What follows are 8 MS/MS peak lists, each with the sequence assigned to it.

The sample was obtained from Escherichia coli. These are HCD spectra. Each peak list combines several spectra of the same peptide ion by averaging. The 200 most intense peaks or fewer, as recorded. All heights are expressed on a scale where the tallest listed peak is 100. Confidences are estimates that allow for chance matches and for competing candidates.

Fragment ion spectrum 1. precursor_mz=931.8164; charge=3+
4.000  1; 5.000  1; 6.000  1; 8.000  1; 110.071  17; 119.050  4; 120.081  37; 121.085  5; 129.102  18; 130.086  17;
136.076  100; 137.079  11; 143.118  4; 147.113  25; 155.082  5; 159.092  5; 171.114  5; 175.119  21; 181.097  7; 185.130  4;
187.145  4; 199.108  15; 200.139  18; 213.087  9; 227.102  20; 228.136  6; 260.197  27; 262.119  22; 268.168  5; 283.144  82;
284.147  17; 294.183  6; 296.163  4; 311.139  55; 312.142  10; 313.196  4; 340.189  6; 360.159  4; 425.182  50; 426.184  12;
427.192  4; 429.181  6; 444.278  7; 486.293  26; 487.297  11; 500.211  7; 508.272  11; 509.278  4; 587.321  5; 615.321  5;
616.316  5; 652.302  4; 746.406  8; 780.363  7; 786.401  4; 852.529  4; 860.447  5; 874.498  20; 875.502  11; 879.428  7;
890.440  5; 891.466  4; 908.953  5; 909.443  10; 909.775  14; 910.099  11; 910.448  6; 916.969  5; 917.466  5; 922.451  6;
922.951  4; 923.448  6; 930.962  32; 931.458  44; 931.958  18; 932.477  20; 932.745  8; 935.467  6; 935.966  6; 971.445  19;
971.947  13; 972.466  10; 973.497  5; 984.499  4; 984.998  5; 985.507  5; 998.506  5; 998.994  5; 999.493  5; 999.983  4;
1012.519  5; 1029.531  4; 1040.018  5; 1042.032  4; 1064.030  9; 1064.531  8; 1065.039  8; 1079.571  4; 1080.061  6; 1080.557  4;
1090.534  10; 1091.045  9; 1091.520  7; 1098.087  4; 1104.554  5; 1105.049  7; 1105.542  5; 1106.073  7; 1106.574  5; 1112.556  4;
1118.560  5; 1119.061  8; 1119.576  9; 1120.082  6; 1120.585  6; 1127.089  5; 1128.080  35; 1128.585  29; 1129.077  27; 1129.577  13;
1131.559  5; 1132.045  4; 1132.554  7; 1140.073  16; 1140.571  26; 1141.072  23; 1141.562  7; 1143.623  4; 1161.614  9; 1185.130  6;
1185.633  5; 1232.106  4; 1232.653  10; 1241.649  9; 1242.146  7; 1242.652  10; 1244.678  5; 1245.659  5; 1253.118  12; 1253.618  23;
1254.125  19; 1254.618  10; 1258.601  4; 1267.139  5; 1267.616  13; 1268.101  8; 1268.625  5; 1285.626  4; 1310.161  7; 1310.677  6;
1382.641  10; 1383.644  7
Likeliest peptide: YFNLPTILTTSF[+44.9851]ETGPNGPLVPELK 90%
Protein's organism: Escherichia coli
Assigned peaks:
* 120.081 = imm. F
* 121.085 = imm. F 13C
* 129.102 = y1-H2O
* 130.086 = y1-NH3
* 136.076 = imm. Y
* 137.079 = imm. Y 13C
* 147.113 = y1
* 260.197 = y2
* 268.168 = int. GPL
* 283.144 = a2
* 284.147 = a2 13C
* 311.139 = b2
* 312.142 = b2 13C
* 340.189 = int. PEL
* 425.182 = b3
* 426.184 = b3 13C
* 427.192 = b3 13C2
* 486.293 = y4
* 487.297 = y4 13C
* 1185.130 = y22++
* 1185.633 = y22++ 13C

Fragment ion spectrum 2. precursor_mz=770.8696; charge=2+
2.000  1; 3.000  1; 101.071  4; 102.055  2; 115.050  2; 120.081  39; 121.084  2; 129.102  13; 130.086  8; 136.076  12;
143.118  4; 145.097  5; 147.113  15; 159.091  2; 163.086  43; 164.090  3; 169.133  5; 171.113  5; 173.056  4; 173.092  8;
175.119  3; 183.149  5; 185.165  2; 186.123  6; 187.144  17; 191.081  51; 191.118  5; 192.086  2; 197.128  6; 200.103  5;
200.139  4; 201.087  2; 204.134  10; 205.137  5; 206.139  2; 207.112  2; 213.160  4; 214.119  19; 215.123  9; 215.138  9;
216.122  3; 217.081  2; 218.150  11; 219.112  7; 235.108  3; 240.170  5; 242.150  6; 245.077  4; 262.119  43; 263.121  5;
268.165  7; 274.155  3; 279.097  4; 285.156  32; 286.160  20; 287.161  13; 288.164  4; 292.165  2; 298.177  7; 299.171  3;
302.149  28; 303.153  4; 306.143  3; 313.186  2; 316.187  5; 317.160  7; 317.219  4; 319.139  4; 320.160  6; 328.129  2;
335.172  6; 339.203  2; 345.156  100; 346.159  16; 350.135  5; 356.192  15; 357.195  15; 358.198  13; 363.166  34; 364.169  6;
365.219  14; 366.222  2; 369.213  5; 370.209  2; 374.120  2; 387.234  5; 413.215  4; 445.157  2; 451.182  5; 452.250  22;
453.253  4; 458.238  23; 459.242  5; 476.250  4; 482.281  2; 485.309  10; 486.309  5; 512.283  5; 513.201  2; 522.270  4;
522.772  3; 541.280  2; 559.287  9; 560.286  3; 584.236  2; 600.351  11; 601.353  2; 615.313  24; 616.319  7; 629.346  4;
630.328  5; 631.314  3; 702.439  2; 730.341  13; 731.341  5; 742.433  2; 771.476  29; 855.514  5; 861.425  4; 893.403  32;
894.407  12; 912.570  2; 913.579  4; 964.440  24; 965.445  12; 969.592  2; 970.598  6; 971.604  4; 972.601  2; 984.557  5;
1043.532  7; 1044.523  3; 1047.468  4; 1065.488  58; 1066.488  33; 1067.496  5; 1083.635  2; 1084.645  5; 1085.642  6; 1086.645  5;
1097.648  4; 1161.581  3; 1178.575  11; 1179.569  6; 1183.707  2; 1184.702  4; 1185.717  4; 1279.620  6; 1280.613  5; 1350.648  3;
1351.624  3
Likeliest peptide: [+43.0058]-FATITAYDYSFAK 99%
Protein's organism: Escherichia coli
Assigned peaks:
* 120.081 = imm. F
* 121.084 = imm. F 13C
* 129.102 = y1-H2O
* 130.086 = y1-NH3
* 136.076 = imm. Y
* 145.097 = int. AT-CO
* 147.113 = y1
* 163.086 = a1
* 164.090 = a1 13C
* 173.092 = int. AT
* 187.144 = int. TI-CO
* 191.081 = b1
* 191.118 = int. FA-CO
* 192.086 = b1 13C
* 197.128 = int. TI-H2O
* 200.139 = y2-H2O
* 207.112 = int. AY-CO
* 215.138 = int. TI
* 218.150 = y2
* 219.112 = int. FA
* 235.108 = int. AY
* 262.119 = b2
* 263.121 = b2 13C
* 279.097 = int. YD
* 298.177 = int. TIT-H2O
* 306.143 = int. SFA
* 316.187 = int. TIT
* 335.172 = a3
* 345.156 = b3-H2O
* 346.159 = b3-H2O 13C
* 350.135 = int. AYD
* 363.166 = b3
* 364.169 = b3 13C
* 365.219 = y3
* 366.222 = y3 13C
* 451.182 = int. TAYD
* 452.250 = y4
* 453.253 = y4 13C
* 458.238 = b4-H2O
* 459.242 = b4-H2O 13C
* 476.250 = b4
* 513.201 = int. AYDY
* 559.287 = b5-H2O
* 560.286 = b5-H2O 13C
* 615.313 = y5
* 616.319 = y5 13C
* 630.328 = b6-H2O
* 631.314 = y11-H2O++
* 730.341 = y6
* 731.341 = y6 13C
* 893.403 = y7
* 894.407 = y7 13C
* 964.440 = y8
* 965.445 = y8 13C
* 1047.468 = y9-H2O
* 1065.488 = y9
* 1066.488 = y9 13C
* 1067.496 = y9 13C2
* 1178.575 = y10
* 1179.569 = y10 13C
* 1279.620 = y11
* 1280.613 = y11 13C
* 1350.648 = y12

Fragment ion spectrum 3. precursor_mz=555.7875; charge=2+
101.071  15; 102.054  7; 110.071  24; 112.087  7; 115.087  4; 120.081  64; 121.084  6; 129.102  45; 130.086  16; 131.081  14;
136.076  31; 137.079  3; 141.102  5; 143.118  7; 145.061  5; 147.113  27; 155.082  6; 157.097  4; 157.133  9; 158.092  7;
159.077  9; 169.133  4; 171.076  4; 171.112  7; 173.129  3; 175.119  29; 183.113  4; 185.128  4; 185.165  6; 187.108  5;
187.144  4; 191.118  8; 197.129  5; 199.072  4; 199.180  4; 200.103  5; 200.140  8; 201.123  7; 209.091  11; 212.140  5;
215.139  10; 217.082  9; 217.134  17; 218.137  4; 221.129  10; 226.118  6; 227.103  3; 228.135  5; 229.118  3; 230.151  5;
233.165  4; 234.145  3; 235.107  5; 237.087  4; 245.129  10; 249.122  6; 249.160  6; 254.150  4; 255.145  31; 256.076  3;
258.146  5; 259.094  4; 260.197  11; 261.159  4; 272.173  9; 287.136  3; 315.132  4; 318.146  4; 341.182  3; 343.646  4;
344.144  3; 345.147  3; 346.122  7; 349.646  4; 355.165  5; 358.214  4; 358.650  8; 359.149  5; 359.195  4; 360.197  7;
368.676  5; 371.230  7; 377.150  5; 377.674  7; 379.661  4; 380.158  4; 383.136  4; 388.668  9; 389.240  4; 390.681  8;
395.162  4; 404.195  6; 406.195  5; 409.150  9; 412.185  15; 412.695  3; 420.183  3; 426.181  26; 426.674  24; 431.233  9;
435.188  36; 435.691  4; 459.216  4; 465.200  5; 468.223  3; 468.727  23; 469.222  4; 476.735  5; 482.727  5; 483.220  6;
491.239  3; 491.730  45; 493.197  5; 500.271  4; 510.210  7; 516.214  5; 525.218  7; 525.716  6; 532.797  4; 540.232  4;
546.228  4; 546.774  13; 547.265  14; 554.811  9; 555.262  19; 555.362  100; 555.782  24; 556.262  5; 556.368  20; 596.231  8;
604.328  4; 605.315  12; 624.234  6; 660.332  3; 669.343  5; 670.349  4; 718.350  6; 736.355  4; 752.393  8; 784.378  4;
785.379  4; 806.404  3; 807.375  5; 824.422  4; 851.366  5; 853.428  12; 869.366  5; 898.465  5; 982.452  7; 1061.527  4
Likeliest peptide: SGITFSQ[+0.9840]ELK 99%
Protein's organism: Escherichia coli
Assigned peaks:
* 102.054 = imm. E
* 120.081 = imm. F
* 121.084 = imm. F 13C
* 129.102 = y1-H2O
* 130.086 = y1-NH3
* 145.061 = b2
* 147.113 = y1
* 230.151 = a3
* 258.146 = b3
* 260.197 = y2
* 341.182 = b4-H2O
* 346.122 = int. SQ[+0.9840]E
* 359.195 = b4
* 371.230 = y3-H2O
* 389.240 = y3
* 459.216 = int. SQ[+0.9840]EL
* 465.200 = int. TFSQ[+0.9840]
* 493.197 = int. FSQ[+0.9840]E
* 500.271 = y4-H2O
* 546.774 = parent-H2O++
* 555.782 = parent++
* 605.315 = y5
* 752.393 = y6
* 853.428 = y7

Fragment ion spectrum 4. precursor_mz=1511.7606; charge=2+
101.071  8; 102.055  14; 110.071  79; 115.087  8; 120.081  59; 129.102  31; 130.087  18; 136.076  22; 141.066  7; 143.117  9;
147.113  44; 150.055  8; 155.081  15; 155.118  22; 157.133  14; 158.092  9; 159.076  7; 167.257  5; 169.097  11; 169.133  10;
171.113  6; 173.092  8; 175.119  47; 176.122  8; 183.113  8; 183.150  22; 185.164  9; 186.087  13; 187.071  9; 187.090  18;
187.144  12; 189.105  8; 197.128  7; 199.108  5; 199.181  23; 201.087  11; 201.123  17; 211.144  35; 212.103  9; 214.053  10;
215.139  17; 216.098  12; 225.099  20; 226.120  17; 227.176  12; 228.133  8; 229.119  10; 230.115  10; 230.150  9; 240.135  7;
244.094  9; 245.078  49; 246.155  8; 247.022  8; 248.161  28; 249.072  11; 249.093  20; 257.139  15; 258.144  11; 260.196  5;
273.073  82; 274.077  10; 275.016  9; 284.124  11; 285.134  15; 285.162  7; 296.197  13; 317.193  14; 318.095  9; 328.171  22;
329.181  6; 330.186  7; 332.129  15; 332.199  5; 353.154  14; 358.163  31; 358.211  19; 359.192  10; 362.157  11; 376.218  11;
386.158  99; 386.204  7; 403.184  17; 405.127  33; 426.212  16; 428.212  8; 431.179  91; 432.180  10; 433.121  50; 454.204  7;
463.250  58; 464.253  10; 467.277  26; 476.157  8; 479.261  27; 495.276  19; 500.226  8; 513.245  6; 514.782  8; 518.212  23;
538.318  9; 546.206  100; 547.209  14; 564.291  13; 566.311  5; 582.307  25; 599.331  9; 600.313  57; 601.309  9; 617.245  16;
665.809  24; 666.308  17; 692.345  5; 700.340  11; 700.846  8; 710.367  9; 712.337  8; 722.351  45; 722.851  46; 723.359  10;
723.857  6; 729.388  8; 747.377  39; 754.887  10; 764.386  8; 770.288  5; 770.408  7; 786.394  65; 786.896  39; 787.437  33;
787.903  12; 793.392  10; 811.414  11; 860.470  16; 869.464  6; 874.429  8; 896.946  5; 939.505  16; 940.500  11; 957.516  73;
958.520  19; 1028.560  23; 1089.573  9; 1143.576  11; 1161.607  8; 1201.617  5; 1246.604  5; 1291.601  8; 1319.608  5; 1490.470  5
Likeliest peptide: LLHNKRDGVYHC[+57.0215]LIC[+57.0215]DAPLFHSQTK 90%
Protein's organism: Escherichia coli
Assigned peaks:
* 101.071 = imm. Q
* 110.071 = imm. H
* 120.081 = imm. F
* 129.102 = y1-H2O
* 130.087 = y1-NH3
* 136.076 = imm. Y
* 147.113 = y1
* 199.181 = a2
* 227.176 = b2
* 230.150 = y2-H2O
* 248.161 = y2
* 284.124 = int. DAP
* 353.154 = int. HSQ
* 358.211 = y3-H2O
* 359.192 = y3-NH3
* 376.218 = y3
* 454.204 = int. HSQT
* 463.250 = y4
* 464.253 = y4 13C
* 495.276 = int. PLFH
* 500.226 = int. FHSQ
* 582.307 = y5-H2O
* 600.313 = y5
* 601.309 = y5 13C
* 700.340 = y12-NH3++
* 700.846 = y12-NH3++ 13C
* 710.367 = int. PLFHSQ
* 747.377 = y6
* 860.470 = y7
* 939.505 = y8-H2O
* 940.500 = y8-H2O 13C
* 957.516 = y8
* 958.520 = y8 13C
* 1028.560 = y9
* 1143.576 = y10

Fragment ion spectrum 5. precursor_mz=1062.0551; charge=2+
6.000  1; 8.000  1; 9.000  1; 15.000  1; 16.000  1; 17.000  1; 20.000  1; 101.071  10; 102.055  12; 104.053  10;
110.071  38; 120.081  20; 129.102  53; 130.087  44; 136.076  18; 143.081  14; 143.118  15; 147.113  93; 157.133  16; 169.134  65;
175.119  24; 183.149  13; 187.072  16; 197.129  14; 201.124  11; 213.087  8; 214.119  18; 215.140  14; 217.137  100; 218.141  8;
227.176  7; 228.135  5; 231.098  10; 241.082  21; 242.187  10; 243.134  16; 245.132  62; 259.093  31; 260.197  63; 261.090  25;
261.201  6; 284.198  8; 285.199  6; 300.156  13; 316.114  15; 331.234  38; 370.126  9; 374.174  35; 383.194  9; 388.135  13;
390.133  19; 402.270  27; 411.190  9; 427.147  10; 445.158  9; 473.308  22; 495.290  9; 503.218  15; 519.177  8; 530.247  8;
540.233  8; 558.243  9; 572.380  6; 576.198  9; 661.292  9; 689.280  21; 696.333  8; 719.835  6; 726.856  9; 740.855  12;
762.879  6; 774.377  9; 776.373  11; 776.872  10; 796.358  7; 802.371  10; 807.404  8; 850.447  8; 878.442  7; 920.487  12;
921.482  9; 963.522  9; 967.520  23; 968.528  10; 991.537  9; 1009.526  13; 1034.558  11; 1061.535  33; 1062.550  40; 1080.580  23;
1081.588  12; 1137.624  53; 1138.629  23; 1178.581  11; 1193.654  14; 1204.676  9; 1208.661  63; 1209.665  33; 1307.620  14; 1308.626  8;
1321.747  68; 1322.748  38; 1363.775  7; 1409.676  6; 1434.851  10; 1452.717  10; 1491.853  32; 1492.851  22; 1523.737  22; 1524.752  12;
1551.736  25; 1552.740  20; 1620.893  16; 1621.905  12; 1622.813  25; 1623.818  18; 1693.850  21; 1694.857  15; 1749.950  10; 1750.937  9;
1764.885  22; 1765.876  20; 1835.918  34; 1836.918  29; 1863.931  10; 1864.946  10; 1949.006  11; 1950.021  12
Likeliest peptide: LMEEEGILAGISSGAAVAAALK, carrying a sodium ion in place of a proton (+21.982 Da) at an undetermined site 99%
Protein's organism: Escherichia coli
Assigned peaks:
* 102.055 = imm. E
* 104.053 = imm. M
* 129.102 = y1-H2O
* 130.087 = y1-NH3
* 147.113 = y1
* 214.119 = int. AAA
* 217.137 = a2
* 218.141 = a2 13C
* 242.187 = y2-H2O
* 245.132 = b2
* 260.197 = y2
* 261.201 = y2 13C
* 284.198 = int. GIL
* 331.234 = y3
* 374.174 = b3
* 390.133 = int. MEE
* 402.270 = y4
* 473.308 = y5
* 503.218 = b4
* 572.380 = y6
* 1178.581 = b11
* 1523.737 = a16
* 1524.752 = a16 13C
* 1551.736 = b16
* 1552.740 = b16 13C
* 1620.893 = y18
* 1621.905 = y18 13C
* 1749.950 = y19
* 1750.937 = y19 13C
* 1835.918 = a20
* 1836.918 = a20 13C
* 1863.931 = b20
* 1864.946 = b20 13C

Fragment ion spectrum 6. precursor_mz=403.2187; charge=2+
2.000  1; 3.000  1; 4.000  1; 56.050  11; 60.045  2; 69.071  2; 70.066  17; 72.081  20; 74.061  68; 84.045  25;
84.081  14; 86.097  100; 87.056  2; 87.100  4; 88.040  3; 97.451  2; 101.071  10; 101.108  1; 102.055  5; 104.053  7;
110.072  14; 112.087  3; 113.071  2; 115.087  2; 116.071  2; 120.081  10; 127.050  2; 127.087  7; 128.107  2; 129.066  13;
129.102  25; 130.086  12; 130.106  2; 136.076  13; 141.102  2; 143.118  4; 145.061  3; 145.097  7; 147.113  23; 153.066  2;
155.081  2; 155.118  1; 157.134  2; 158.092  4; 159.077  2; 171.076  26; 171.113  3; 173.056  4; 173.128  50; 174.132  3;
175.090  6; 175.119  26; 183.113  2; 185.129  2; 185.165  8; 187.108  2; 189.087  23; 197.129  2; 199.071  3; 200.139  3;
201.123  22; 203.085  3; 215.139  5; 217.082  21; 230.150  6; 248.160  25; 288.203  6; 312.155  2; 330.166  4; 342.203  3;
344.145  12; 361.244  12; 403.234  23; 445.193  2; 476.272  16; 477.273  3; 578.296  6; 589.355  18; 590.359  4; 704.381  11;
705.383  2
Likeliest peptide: TDIDLTK 99%
Protein's organism: Escherichia coli
Assigned peaks:
* 74.061 = a1
* 84.081 = imm. K-NH3
* 86.097 = imm. L/I
* 87.100 = imm. L/I 13C
* 88.040 = imm. D
* 101.108 = imm. K
* 129.102 = y1-H2O
* 130.086 = y1-NH3
* 130.106 = y1-H2O 13C
* 147.113 = y1
* 189.087 = a2
* 197.129 = int. LT-H2O
* 199.071 = b2-H2O
* 215.139 = int. LT
* 217.082 = b2
* 230.150 = y2-H2O
* 248.160 = y2
* 312.155 = b3-H2O
* 330.166 = b3
* 342.203 = int. IDL
* 344.145 = int. DID
* 361.244 = y3
* 445.193 = b4
* 476.272 = y4
* 477.273 = y4 13C
* 589.355 = y5
* 590.359 = y5 13C
* 704.381 = y6
* 705.383 = y6 13C

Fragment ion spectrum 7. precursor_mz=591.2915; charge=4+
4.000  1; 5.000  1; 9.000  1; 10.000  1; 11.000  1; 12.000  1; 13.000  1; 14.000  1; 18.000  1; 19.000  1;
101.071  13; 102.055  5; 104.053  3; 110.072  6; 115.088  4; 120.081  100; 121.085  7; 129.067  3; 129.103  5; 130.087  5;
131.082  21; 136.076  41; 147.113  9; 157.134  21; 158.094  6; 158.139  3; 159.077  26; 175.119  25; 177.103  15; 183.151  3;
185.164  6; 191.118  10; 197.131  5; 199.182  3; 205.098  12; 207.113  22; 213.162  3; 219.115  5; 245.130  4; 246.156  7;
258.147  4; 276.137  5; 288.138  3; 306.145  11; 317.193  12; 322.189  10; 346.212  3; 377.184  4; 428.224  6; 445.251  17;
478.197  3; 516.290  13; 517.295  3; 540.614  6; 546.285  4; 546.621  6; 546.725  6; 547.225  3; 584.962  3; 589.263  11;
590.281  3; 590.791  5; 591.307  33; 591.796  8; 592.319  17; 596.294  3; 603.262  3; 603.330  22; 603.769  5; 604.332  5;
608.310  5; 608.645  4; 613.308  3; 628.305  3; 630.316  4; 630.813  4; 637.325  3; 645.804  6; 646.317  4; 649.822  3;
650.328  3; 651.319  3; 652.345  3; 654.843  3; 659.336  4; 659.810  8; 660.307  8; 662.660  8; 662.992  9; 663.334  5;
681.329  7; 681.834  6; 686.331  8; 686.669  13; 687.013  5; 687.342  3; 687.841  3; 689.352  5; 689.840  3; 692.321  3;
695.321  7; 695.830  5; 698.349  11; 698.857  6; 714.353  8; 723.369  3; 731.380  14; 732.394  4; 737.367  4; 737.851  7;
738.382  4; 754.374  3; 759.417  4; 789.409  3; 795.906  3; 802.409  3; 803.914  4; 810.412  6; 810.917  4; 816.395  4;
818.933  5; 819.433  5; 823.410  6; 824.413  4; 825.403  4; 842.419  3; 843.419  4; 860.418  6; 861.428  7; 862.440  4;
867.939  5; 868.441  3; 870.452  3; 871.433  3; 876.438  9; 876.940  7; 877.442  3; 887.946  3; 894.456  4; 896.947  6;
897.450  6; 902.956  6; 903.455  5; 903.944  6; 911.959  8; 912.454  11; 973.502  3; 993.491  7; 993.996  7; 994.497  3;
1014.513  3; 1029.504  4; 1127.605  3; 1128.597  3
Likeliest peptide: TGFAYADQISLLALEQSAQAAR with a potassium ion in place of a proton (+37.956 Da); the site is not settled 99%
Protein's organism: Escherichia coli
Assigned peaks:
* 101.071 = imm. Q
* 102.055 = imm. E
* 120.081 = imm. F
* 121.085 = imm. F 13C
* 131.082 = a2
* 136.076 = imm. Y
* 158.094 = y1-NH3
* 159.077 = b2
* 175.119 = y1
* 177.103 = int. GF-CO
* 191.118 = int. FA-CO
* 205.098 = int. GF
* 219.115 = int. FA
* 246.156 = y2
* 276.137 = int. GFA
* 288.138 = b3-H2O
* 306.145 = b3
* 317.193 = y3
* 377.184 = b4
* 428.224 = y4-NH3
* 445.251 = y4
* 516.290 = y5
* 517.295 = y5 13C
* 714.353 = y7-NH3
* 731.380 = y7
* 732.394 = y7 13C
* 842.419 = y8-H2O
* 860.418 = y8
* 876.438 = y16++
* 876.940 = y16++ 13C
* 877.442 = y16++ 13C2
* 902.956 = y17-H2O++
* 903.455 = y17-H2O++ 13C
* 903.944 = y17-H2O++ 13C2
* 911.959 = y17++
* 912.454 = y17++ 13C
* 973.502 = y9
* 993.491 = y18++
* 993.996 = y18++ 13C
* 994.497 = y18++ 13C2

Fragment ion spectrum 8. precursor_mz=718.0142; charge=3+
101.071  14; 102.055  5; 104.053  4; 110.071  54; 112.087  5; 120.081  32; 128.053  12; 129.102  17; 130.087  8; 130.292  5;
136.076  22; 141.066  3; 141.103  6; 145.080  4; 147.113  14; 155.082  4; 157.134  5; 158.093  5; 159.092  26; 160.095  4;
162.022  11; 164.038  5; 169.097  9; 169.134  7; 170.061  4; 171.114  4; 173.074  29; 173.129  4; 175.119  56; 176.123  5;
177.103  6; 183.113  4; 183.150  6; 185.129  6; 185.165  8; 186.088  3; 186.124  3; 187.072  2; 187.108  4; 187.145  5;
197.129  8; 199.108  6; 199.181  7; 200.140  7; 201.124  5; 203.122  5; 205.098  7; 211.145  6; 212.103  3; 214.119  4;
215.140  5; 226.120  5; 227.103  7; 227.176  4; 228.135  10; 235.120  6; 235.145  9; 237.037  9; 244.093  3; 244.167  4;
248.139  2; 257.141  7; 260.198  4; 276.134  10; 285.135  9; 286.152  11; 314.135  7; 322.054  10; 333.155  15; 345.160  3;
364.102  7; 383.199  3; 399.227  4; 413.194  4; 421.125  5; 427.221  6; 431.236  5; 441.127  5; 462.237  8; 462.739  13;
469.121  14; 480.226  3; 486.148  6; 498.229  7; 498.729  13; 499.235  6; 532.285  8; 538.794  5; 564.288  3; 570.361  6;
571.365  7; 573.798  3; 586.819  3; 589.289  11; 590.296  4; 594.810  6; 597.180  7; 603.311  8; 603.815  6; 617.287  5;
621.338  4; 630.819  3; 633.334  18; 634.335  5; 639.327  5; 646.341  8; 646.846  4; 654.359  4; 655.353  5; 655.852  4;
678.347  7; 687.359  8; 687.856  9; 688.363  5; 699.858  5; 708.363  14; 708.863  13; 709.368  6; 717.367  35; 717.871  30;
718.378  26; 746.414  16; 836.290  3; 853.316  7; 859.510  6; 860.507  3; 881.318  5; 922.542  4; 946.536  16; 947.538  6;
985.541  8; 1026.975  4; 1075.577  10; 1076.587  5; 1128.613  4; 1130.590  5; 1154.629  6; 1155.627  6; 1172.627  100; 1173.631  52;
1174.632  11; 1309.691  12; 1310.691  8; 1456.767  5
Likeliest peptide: [+104.0262]-VC[+57.0215]GFQFHPESILTTQGAR 99%
Protein's organism: Escherichia coli
Assigned peaks:
* 101.071 = imm. Q
* 102.055 = imm. E
* 110.071 = imm. H
* 112.087 = imm. R-NH3
* 120.081 = imm. F
* 158.093 = y1-NH3
* 175.119 = y1
* 176.123 = y1 13C
* 286.152 = y3-NH3
* 314.135 = int. PES
* 333.155 = int. GFQ
* 413.194 = int. QFH
* 427.221 = int. PESI
* 431.236 = y4
* 480.226 = int. GFQF
* 532.285 = y5
* 586.819 = y11++
* 633.334 = y6
* 634.335 = y6 13C
* 646.341 = y12-H2O++
* 646.846 = y12-H2O++ 13C
* 655.353 = y12++
* 655.852 = y12++ 13C
* 746.414 = y7
* 859.510 = y8
* 860.507 = y8 13C
* 946.536 = y9
* 947.538 = y9 13C
* 1075.577 = y10
* 1076.587 = y10 13C
* 1154.629 = y11-H2O
* 1155.627 = y11-H2O 13C
* 1172.627 = y11
* 1173.631 = y11 13C
* 1174.632 = y11 13C2
* 1309.691 = y12
* 1310.691 = y12 13C
* 1456.767 = y13